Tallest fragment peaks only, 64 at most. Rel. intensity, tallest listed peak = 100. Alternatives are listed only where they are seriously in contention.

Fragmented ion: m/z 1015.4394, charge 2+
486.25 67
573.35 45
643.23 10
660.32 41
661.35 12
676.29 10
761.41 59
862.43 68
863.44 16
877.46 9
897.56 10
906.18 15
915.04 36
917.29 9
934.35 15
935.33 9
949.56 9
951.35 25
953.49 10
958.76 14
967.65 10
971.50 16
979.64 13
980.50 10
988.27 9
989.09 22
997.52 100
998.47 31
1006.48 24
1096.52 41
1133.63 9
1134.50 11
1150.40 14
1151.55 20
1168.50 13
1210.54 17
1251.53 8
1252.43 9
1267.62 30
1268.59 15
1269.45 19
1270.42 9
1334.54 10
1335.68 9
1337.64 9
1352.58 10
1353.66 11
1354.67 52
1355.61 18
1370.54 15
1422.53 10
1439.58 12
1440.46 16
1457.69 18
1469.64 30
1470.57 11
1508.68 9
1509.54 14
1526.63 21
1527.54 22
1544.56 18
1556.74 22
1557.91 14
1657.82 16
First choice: NSGNTSDSGNSFTTSSPQNK
Probability: 99%
Other possibilities: none
PTMs: none
Molecular formula: C79H124N26O37
Error: +1.1 ppm
Intensity explained: 66%
Measured neutral mass: 2028.864 Da
Specificity: one end was not made by the enzyme
Order not fixed by the main ion series: N1-S2, G3-N4, S11-F12, P17-K20
Marked peaks: 486.25 is y4; 573.35 is y5; 660.32 is y6; 661.35 is y6 iso1; 676.29 is b7; 761.41 is y7; 862.43 is y8; 863.44 is y8 iso1; 915.04 is y18^2; 917.29 is b10-NH3; 934.35 is b10; 935.33 is b10 iso1; 1006.48 is prec-H2O^2; 1096.52 is y10; 1150.40 is b12-H2O; 1168.50 is b12; 1210.54 is y11; 1251.53 is b13-H2O; 1252.43 is b13-NH3; 1267.62 is y12; 1268.59 is y12 iso1; 1269.45 is b13; 1270.42 is b13 iso1; 1337.64 is y13-NH3; 1352.58 is b14-H2O; 1354.67 is y13; 1355.61 is y13 iso1; 1370.54 is b14; 1439.58 is b15-H2O; 1440.46 is b15-NH3; 1457.69 is b15; 1469.64 is y14; 1470.57 is y14 iso1; 1526.63 is b16-H2O; 1544.56 is b16; 1556.74 is y15; 1557.91 is y15 iso1; 1657.82 is y16

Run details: Sample conditions: run type: standard; material: synthetic tryptic peptide pool. Measured on Orbitrap Fusion ETD (CID). Fragment tolerance: 0.5 m/z. The sample consists of synthetic peptides.